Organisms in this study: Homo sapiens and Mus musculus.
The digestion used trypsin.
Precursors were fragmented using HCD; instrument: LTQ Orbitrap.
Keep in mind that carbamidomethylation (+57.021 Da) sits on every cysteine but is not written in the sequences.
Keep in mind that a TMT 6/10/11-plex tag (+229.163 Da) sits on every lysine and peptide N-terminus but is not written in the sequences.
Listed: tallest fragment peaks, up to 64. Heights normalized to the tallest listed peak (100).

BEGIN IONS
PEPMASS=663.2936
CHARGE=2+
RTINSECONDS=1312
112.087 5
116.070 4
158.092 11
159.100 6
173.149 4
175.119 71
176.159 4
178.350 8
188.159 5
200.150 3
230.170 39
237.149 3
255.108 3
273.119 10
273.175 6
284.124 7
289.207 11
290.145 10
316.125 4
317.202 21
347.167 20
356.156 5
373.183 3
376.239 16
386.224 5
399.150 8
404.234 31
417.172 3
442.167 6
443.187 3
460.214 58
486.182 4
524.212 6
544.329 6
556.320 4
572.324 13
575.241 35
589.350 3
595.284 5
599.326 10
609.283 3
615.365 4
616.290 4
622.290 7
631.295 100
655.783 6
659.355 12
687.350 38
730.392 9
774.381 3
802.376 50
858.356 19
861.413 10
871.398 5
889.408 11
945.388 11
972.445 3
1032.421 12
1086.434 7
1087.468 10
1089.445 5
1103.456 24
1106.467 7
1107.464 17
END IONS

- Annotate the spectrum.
  175.119 [y1]; 290.145 [y2]; 524.212 [y4]; 317.202 [b1]; 404.234 [b2]; 572.324 [b4]; 687.350 [b5]; 802.376 [b6]; 889.408 [b7]; 158.092 [y1-NH3]; 273.119 [y2-NH3]; 373.183 [y3-CH4SO]; 460.214 [y4-CH4SO]; 575.241 [y5-CH4SO]; 858.356 [y8-CH4SO]; 945.388 [y9-CH4SO]; 386.224 [b2-H2O]; 871.398 [b7-H2O]; 972.445 [b8-CH4SO]; 1087.468 [b9-CH4SO]; 289.207 [a1]; 376.239 [a2]; 544.329 [a4]; 659.355 [a5]; 774.381 [a6]; 861.413 [a7]; 631.295 [prec-CH4SO²⁺]; 284.124 [int. PAD]; 399.150 [int. PADD]; 486.182 [int. PADDS]; 112.087 [immonium R-NH3]; 230.170 [tag ion]

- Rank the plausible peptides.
  SSPADDSM[Oxidation]DR [0.99]

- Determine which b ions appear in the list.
  b1, b2, b4, b5, b6 and b7.

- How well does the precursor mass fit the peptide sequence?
  Expected m/z 663.2957; deviation -3.1 ppm.

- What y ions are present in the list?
  y1, y2 and y4.

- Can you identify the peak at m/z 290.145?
  The peak at m/z 290.145 is y2: the last 2 residues (DR), charge 1+.